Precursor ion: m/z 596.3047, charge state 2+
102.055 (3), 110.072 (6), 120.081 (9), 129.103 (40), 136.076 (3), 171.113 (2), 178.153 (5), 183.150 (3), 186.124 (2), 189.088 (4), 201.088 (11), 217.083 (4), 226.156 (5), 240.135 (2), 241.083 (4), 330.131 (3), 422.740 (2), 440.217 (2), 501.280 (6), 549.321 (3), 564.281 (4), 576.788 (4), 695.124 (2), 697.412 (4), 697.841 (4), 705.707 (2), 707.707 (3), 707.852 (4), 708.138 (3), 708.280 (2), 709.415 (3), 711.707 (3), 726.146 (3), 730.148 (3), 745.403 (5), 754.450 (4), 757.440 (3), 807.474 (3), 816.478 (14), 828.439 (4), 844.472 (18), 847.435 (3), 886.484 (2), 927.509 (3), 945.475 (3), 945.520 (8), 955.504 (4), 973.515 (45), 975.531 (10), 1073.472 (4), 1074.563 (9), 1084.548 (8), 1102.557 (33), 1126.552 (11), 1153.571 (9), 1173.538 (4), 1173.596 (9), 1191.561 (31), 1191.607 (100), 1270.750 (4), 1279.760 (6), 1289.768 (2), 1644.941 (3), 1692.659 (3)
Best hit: SEKRPFVEEA [confident]
Formula: C52H82N14O18 | Mass error: +1.4 ppm | Backbone bonds with an ion: 7 of 9 | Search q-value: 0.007 | Precursor neutral mass: 1190.595 Da | Order taken from the database: S1-E2, P5-F6
Peak identities: Imm-E 102.055; Imm-F 120.081; a2 189.088; y2-H2O 201.088; b2 217.083; y3-H2O 330.131; b7 2+ 422.740; b4 501.280; b6 745.403; a7 816.478; b7 844.472; y7 847.435; a8 945.520; b8-H2O 955.504; b8 973.515; y8 975.531; a9 1074.563; b9-H2O 1084.548; b9 1102.557; prec 1191.607

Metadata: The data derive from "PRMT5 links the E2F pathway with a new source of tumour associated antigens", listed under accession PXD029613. Sample species: Homo sapiens. Conditions of this sample: strain: HCT116; material: colon cancer cells. The peptides were measured without protease digestion. Acquisition was done on Orbitrap Fusion Lumos.